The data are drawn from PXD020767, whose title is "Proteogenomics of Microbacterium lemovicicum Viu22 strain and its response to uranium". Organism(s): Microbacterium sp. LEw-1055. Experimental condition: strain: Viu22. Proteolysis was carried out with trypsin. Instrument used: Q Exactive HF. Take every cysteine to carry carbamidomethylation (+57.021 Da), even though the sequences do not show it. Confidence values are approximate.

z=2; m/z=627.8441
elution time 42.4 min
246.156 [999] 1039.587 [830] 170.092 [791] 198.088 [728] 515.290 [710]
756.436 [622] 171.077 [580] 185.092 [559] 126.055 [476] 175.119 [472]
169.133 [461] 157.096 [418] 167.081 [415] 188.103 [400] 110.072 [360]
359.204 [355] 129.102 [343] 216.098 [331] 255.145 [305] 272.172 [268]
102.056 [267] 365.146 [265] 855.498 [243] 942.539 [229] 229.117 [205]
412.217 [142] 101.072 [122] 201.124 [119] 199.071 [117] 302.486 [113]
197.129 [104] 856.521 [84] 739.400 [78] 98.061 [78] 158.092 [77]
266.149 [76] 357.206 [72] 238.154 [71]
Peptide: QSPSVQLGVSPR
Certainty: secure
Modified residues: none; Theoretical neutral mass: 1253.6728 Da; Precursor error: +0.7 ppm; Matched intensity: 60%; Observed mass: 1253.674 Da
Peaks accounted for:
101.072  a1+
129.102  internal GV-CO
157.096  internal GV
158.092  y1-NH3+
167.081  internal SP-H2O
175.119  y1+
185.092  internal SP
188.103  a2+
198.088  b2-H2O+
199.071  b2-NH3+
216.098  b2+
255.145  y2-NH3+
272.172  y2+
359.204  y3+
412.217  internal PSVQ
515.290  y5+
756.436  y7+
855.498  y8+
942.539  y9+
1039.587  y10+